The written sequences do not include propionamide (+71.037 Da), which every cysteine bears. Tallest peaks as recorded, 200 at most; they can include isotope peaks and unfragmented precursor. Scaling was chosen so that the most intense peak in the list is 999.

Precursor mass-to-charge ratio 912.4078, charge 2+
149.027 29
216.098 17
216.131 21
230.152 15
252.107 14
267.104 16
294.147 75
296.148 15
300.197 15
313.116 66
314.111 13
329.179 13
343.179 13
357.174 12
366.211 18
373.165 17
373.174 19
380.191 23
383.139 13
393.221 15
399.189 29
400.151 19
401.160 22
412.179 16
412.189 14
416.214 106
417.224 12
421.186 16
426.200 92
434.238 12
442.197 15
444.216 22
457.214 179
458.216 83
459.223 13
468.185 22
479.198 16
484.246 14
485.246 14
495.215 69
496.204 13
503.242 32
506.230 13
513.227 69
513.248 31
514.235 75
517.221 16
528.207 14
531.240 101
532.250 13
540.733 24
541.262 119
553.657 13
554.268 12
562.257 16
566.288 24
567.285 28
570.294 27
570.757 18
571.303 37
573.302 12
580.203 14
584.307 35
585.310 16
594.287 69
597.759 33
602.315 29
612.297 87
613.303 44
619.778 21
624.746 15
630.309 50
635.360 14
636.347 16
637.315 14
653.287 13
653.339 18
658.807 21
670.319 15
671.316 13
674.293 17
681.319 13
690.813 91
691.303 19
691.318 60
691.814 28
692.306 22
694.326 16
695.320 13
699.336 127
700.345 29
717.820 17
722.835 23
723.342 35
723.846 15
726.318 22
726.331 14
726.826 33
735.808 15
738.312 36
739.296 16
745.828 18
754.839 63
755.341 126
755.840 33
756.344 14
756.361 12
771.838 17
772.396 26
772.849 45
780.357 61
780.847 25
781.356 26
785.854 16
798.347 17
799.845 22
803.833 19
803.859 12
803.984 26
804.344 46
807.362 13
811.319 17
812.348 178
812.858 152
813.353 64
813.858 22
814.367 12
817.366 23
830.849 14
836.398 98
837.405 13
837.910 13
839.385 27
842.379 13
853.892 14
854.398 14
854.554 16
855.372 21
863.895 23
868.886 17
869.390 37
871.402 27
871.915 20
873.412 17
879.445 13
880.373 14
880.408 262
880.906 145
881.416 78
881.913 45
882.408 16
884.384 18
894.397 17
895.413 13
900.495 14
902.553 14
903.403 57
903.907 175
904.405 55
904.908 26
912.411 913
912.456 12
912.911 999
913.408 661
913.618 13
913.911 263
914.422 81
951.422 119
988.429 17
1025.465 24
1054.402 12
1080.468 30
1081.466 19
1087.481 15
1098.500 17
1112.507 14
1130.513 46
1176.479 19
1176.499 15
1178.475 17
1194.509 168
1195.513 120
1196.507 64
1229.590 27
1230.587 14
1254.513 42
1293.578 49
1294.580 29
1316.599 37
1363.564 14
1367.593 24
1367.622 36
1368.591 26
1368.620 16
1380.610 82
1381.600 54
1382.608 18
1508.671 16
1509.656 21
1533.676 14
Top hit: SLDGASVNEN(+0.98)HEIYM(+15.99)K [99%]
Theoretical neutral mass: 1822.8043 Da
Matched intensity: 68%
Precursor neutral mass: 1822.801 Da
Order not shown by the fragments: M15-K16
Assignments:
  216.10 int GAS
  230.15 y2-CH4SO
  294.15 y2
  357.17 int LDGA
  373.17 b4
  380.19 int HEI
  416.21 a5
  426.20 b5-H2O
  444.22 b5
  457.21 y3
  458.22 y3 M+1
  459.22 y3 M+2
  503.24 a6
  513.23 b6-H2O
  531.24 b6
  540.73 y8 2+
  570.29 y4
  597.76 y9 2+
  602.32 a7
  612.30 b7-H2O
  613.30 b7-H2O M+1
  630.31 b7
  658.81 y11-CH4SO 2+
  681.32 y5-H2O
  690.81 y11 2+
  691.32 y11 2+ M+1
  691.81 y11 2+ M+2
  694.33 y12-CH4SO 2+
  699.34 y5
  700.35 y5 M+1
  717.82 y12-NH3 2+
  722.84 y13-CH4SO 2+
  723.34 y13-CH4SO 2+ M+1
  723.85 y13-CH4SO 2+ M+2
  726.32 y12 2+
  726.83 y12 2+ M+1
  745.83 y13-H2O 2+
  754.84 y13 2+
  772.40 y6-CH4SO
  780.36 y14-CH4SO 2+
  803.83 y14-NH3 2+
  812.35 y14 2+
  830.85 b15-NH3 2+
  836.40 y6
  837.41 y6 M+1
  855.37 b9-H2O
  868.89 y15 2+
  873.41 b9
  880.41 prec-CH4SO 2+
  880.91 prec-CH4SO 2+ M+1
  903.40 prec-H2O 2+
  903.91 prec-NH3 2+
  904.41 prec-NH3 2+ M+1
  904.91 prec-NH3 2+ M+2
  912.41 prec 2+
  912.91 prec 2+ M+1
  913.41 prec 2+ M+2
  913.91 prec 2+ M+3
  951.42 y7
  988.43 b10
  1080.47 y8
  1081.47 y8 M+1
  1130.51 y9-CH4SO
  1176.48 y9-H2O
  1194.51 y9
  1195.51 y9 M+1
  1196.51 y9 M+2
  1254.51 b12
  1293.58 y10
  1294.58 y10 M+1
  1363.56 y11-NH3
  1367.59 b13
  1368.59 b13 M+1
  1380.61 y11
  1508.67 y13

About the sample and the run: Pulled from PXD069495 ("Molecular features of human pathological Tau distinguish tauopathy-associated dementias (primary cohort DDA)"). The sample was taken from Homo sapiens. Pathological Tau was isolated from post-mortem brains of people with different tauopathies (Alzheimer disease, familial AD, chronic traumatic encephalopathy, corticobasal degeneration, Pick's disease, progressive supranuclear palsy, dementia with Lewy bodies) and healthy controls to map disease-specific post-translational modifications. This subset holds data-dependent acquisition runs of sarkosyl-insoluble Tau fractions from Alzheimer disease and chronic traumatic encephalopathy cases. The sample: material: cerebral cortex; clinical group: chronic traumatic encephalopathy; extract: sarkosyl-insoluble fraction. Proteolysis was carried out with trypsin. The data come from timsTOF Pro.